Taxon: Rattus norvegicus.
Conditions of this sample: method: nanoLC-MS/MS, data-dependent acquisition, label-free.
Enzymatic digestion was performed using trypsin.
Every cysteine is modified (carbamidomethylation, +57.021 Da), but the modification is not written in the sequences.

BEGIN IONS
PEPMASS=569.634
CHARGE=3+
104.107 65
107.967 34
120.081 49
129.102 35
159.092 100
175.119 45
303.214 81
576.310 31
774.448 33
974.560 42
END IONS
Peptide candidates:
#1 LNGDWFSIVVASDKR - 85%
Modifications: none
Calculated mass: 1705.8788 Da
Bond coverage: 5 of 14
Order not fixed by the main ion series: L1-F6, S7-I8, A11-D13
Marked peaks: y_1+ +R (175.119), y_2+ +K (303.214), y_5+ +ASD (576.310), y_7+ +VV (774.448), y_9+ +SI (974.560), imm F (120.081), imm W (159.092)